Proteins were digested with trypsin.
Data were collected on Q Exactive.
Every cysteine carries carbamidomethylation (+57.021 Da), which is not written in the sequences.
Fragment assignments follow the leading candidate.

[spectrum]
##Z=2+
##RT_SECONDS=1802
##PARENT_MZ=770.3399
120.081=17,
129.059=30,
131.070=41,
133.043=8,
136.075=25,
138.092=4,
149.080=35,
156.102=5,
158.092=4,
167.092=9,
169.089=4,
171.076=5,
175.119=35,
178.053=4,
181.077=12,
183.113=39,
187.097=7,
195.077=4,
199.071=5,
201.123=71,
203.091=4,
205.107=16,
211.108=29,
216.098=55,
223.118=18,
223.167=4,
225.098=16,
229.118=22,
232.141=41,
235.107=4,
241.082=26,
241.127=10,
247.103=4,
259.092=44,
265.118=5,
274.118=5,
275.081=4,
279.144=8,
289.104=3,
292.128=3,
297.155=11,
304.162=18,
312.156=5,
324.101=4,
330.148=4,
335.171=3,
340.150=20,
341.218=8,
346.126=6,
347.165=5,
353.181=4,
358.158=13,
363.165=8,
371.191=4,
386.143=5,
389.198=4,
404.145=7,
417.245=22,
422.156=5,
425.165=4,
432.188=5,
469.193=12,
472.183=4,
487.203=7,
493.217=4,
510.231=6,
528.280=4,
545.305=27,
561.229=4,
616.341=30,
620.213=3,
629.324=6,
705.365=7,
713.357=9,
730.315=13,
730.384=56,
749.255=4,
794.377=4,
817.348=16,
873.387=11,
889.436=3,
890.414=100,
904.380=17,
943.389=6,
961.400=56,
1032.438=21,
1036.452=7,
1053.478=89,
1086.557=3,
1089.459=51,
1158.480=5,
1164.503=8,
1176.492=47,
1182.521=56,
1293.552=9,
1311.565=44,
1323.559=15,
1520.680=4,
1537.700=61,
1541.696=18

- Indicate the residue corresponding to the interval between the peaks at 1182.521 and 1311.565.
  The gap is 129.044, which matches glutamate (E), residue mass 129.043.

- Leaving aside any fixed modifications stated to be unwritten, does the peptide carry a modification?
  No reportable modification.

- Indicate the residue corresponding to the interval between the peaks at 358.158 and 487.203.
  The difference is 129.045, which corresponds to glutamate (E), residue mass 129.043.

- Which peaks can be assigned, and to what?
  y1 (175.119); y2 (304.162); y3 (417.245); y4 (545.305); y5 (616.341); y6 (730.384); y7 (890.414); y8 (1053.478); y9 (1182.521); y10 (1311.565); b2 (229.118); b3 (358.158); b4 (487.203); y1-NH3 (158.092); y4-NH3 (528.280); y6-NH3 (713.357); y7-NH3 (873.387); y8-NH3 (1036.452); y9-H2O (1164.503); y10-H2O (1293.552); b2-H2O (211.108); b3-H2O (340.150); b4-H2O (469.193); a2 (201.123); internal EE-H2O (241.082); internal EE (259.092); internal CN (275.081); internal YC (324.101); internal QLE-H2O (353.181); internal QLE (371.191); internal EEY-H2O (404.145); internal EEY (422.156); Imm-C(cam) (133.043); Imm-Y (136.075)

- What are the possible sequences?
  {"EVEEYCNAQLER": 0.99}
Probable co-eluting peptide: TNFSGAGSSGYYDGR (2+, m/z 769.83): b2 (216.098); y2 (232.141); y3 (347.165); b3 (363.165); y4 (510.231); y6 (730.315); y7 (817.348); y8 (904.380); y9 (961.400); y10 (1032.438); y11 (1089.459); y12 (1176.492); y13 (1323.559)